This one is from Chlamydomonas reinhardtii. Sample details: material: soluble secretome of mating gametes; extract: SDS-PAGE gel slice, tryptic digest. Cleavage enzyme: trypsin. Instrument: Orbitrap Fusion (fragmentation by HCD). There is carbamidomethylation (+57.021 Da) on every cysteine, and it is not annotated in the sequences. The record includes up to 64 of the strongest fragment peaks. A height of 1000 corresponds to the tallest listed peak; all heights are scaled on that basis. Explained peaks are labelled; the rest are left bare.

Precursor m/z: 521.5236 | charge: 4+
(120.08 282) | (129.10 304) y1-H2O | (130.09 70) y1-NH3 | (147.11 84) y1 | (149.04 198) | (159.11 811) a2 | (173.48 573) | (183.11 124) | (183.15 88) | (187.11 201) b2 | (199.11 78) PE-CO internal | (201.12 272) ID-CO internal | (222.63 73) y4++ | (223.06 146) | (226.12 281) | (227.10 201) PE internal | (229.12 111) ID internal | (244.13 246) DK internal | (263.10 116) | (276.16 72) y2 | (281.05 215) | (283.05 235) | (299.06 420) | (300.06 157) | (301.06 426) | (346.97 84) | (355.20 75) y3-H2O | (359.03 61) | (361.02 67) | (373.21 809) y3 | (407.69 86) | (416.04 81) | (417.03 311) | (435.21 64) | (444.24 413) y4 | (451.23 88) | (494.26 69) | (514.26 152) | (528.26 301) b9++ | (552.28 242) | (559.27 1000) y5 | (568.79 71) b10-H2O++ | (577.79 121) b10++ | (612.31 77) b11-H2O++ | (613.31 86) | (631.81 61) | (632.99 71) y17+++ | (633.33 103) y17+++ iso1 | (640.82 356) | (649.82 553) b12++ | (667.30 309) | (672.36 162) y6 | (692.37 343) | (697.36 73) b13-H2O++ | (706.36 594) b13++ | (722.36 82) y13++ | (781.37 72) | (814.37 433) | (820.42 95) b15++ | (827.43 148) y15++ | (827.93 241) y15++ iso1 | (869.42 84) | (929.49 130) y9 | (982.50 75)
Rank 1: SVDKPIYN[+0.9840]HVSGLIDAPEK (very likely, 95%)
Molecular formula: C93H147N23O31
Bond coverage: 12 of 18
Source protein: Phosphoribulokinase, chloroplastic (PRKA, P19824)
Species: Chlamydomonas reinhardtii
Precursor neutral mass: 2082.065 Da